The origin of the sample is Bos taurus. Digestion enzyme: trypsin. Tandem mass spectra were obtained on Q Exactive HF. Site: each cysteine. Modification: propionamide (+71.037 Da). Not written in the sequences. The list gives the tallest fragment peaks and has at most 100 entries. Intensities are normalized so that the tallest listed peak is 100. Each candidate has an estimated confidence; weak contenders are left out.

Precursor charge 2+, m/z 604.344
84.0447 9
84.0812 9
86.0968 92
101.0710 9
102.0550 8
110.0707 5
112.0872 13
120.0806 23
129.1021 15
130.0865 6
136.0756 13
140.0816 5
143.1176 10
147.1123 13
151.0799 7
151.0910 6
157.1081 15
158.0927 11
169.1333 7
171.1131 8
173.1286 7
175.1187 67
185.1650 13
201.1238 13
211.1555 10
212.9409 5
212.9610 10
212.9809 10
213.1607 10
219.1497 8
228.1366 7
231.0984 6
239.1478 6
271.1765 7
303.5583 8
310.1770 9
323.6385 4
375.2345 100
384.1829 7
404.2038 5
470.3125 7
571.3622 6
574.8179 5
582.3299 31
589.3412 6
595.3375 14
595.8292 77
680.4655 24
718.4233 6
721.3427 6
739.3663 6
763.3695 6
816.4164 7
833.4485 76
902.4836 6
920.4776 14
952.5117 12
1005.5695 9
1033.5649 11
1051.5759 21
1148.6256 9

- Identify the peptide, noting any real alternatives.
  RVTLTFDSLR
Estimated probability: 0.99

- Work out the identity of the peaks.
  86.0968 imm. L/I; 112.0872 imm. R-NH3; 120.0806 imm. F; 157.1081 y1-H2O+; 158.0927 y1-NH3+; 173.1286 internal-VT-CO; 175.1187 y1+; 201.1238 internal-VT; 239.1478 b2-NH3+; 271.1765 y2-NH3+; 375.2345 y3+; 470.3125 b4+; 595.3375 precursor-H2O++; 595.8292 precursor-NH3++; 718.4233 b6+; 816.4164 b7-NH3+; 833.4485 b7+; 920.4776 b8+; 952.5117 y8+; 1005.5695 a9+; 1033.5649 b9+; 1051.5759 y9+

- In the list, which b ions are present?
  b4, b6, b7, b8 and b9.

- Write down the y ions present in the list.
  y1, y3, y8 and y9.

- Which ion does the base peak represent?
  The peak at m/z 375.2345 belongs to y3+, i.e. the last 3 residues (SLR), charge 1+.

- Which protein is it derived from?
  Cubilin (CUBN, F1MKV7), residues 2486 to 2495.